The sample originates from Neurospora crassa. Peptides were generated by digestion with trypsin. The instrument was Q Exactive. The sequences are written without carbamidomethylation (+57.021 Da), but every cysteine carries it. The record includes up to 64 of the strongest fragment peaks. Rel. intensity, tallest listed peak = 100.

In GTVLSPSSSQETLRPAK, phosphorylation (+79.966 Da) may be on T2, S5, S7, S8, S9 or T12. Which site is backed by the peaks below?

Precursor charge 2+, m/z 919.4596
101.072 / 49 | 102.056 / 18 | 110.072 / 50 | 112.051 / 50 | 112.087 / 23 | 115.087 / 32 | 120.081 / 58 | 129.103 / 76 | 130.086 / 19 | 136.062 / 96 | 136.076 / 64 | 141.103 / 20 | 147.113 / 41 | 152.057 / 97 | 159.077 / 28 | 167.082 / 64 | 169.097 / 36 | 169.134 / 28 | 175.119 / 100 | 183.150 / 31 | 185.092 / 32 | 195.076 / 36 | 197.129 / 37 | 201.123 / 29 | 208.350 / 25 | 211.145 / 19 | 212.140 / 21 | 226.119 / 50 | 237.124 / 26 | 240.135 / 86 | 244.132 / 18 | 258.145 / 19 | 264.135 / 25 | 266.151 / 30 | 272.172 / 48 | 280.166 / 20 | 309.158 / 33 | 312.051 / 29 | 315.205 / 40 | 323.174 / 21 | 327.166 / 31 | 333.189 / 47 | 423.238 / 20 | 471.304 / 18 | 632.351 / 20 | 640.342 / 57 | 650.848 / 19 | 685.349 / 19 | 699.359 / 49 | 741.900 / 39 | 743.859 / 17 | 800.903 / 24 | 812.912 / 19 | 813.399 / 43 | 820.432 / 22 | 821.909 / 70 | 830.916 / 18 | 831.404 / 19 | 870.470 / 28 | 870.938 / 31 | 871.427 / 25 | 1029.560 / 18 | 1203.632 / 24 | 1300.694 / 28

Assigned site S5: GTVLS[+79.9663]PSSSQETLRPAK. Judged by y12 2+ at 650.848, y11 at 1203.632 and y12 at 1300.694, the fit is to S5 and not to S7. A fit to b2 at 159.077 and b3 at 258.145 is obtained with S5 and not with T2. The assignment to S5 agrees with y12 2+ at 650.848, y11 at 1203.632 and y12 at 1300.694, while the assignment to S8 does not.

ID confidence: very strong, 99%
Labelled peaks:
240.14: b3-H2O
129.10: y1-H2O
101.07: imm(Q)
147.11: y1
315.21: y3
741.90: y14-H3PO4 2+
201.12: y2-NH3
870.47: p-H3PO4 2+
1300.69: y12
159.08: b2
1203.63: y11
112.09: imm(R-NH3)
130.09: y1-NH3
685.35: y13-H3PO4 2+
650.85: y12 2+
258.15: b3
471.30: y4
102.06: imm(E)
1029.56: y9